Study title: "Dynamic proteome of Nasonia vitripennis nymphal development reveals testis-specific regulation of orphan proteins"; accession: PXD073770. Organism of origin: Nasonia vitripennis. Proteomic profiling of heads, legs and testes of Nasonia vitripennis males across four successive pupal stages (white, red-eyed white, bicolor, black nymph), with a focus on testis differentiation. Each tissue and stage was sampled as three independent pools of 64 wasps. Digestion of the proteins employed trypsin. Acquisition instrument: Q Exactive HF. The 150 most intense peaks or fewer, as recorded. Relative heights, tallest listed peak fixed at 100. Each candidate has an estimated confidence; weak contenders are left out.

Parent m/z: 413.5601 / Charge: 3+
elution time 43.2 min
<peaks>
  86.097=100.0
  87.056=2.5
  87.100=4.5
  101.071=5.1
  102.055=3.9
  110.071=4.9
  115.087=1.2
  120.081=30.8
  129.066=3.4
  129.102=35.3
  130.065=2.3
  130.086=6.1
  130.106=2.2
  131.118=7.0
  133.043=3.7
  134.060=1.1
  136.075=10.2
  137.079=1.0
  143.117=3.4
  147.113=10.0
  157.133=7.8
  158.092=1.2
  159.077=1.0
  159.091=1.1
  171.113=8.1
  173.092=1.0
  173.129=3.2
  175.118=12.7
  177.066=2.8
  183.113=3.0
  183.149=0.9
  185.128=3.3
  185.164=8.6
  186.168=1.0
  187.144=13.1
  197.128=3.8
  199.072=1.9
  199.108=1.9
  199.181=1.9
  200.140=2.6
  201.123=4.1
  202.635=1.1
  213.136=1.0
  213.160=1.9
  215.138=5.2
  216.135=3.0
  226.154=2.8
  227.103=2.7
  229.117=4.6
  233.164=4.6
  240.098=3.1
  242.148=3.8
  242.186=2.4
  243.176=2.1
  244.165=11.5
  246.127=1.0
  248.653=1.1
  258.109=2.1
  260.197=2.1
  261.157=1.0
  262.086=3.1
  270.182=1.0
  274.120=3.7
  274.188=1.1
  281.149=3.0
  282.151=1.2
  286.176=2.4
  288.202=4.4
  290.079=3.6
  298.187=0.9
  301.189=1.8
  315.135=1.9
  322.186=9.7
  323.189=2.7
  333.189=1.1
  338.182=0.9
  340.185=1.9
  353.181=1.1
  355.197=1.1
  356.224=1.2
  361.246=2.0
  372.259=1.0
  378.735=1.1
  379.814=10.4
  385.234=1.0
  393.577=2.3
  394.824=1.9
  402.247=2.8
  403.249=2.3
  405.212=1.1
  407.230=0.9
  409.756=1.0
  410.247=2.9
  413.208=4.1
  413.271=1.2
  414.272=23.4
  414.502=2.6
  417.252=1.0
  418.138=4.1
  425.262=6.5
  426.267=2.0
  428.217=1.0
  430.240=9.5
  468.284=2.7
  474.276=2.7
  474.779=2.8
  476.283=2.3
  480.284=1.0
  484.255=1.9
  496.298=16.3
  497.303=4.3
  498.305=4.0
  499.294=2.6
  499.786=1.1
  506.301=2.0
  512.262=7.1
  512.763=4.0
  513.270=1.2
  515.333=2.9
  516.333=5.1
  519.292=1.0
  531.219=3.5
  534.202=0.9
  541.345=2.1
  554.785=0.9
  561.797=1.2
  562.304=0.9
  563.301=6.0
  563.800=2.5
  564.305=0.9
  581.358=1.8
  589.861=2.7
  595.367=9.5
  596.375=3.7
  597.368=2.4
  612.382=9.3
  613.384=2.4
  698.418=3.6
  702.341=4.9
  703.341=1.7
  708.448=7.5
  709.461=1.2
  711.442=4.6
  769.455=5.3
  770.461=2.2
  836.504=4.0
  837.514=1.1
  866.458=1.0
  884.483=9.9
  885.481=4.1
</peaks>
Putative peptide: LC(cam)EQLVAHLR (prob. 99%)
PTMs: carbamidomethylation on C2 | Chemical formula: C53H91N17O15S | Monoisotopic mass: 1237.6601 Da | Precursor mass error: -1.3 ppm | Matched intensity: 35% | Cleavages seen: 9 of 9 | Source protein: Uncharacterized protein (100119722, A0A7M7G8H0) | Position in protein: 298-307 | Taxon: Nasonia vitripennis | Observed mass: 1237.658 Da
Fragment assignments:
86.097: imm L/I
87.100: imm L/I isotope
101.071: imm Q
102.055: imm E
110.071: imm H
133.043: imm C(cam)
158.092: y1-NH3+
175.118: y1+
213.136: y3++
246.127: a2+
248.653: y4++
274.120: b2+
288.202: y2+
298.187: y5++
322.186: int AHL
323.189: int AHL isotope
410.247: y7-NH3++
418.138: int C(cam)EQ
425.262: y3+
426.267: y3+ isotope
474.276: y8-H2O++
474.779: y8-H2O++ isotope
496.298: y4+
497.303: y4+ isotope
531.219: b4+
554.785: y9-NH3++
563.301: y9++
563.800: y9++ isotope
564.305: y9++ 2nd isotope
595.367: y5+
596.375: y5+ isotope
708.448: y6+
836.504: y7+
837.514: y7+ isotope
Likely also present: LGALDATVHTIK, 3+, precursor 413.57. Ions: y1+ 147.113, b2+ 171.113, b3+ 242.148, y2+ 260.197, y3+ 361.246, y4+ 498.305, y5+ 597.368, y6+ 698.418, y7+ 769.455, y8+ 884.483